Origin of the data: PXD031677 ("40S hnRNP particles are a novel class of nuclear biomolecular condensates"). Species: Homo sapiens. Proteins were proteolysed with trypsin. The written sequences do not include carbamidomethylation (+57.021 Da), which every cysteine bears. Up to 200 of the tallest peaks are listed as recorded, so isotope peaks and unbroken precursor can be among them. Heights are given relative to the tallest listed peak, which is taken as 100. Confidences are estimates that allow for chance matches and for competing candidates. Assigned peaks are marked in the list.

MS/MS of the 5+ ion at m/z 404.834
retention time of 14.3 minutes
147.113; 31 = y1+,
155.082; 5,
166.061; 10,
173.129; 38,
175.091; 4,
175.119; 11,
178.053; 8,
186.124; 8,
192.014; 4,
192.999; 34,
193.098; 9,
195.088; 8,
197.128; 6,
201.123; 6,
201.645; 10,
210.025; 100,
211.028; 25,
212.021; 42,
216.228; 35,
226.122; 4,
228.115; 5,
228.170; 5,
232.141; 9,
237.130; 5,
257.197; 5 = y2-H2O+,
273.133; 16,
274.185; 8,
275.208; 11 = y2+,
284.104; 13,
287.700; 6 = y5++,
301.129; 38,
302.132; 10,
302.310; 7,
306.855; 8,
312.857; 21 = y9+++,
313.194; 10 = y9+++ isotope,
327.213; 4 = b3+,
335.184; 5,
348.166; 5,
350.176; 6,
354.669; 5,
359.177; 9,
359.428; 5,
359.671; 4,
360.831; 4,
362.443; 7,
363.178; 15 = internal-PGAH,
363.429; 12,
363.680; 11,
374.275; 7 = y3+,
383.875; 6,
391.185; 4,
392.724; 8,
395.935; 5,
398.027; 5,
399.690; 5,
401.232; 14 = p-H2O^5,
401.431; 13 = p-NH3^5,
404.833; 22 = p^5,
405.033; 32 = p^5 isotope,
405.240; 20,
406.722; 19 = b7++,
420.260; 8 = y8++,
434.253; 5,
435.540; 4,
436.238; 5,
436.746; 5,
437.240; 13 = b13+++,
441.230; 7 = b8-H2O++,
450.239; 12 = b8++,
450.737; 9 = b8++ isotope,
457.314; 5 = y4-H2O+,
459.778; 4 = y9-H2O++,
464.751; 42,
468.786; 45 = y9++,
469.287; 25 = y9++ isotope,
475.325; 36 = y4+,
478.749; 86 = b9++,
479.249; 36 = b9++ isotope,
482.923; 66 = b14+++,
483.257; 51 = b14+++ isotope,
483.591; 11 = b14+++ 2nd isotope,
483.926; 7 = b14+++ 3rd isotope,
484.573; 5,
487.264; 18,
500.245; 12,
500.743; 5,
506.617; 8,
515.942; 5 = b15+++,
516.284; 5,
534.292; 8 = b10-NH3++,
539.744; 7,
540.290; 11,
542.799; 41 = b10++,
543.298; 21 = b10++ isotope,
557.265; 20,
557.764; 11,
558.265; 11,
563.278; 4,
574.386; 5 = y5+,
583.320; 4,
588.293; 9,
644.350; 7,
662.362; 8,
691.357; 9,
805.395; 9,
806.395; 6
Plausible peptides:
  RAVAREESGKPGAHVTVKK (prob. 99%)
Formula: C86H150N30O26
Calculated monoisotopic mass: 2019.1338 Da
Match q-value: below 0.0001
Protein match: Heterogeneous nuclear ribonucleoproteins A2/B1 (HNRNPA2B1, P22626)
Location: 95-113
Species: Homo sapiens
Neutral mass: 2019.134 Da
Stretches of unproven order: R1-V3, A4-E7, G12-A13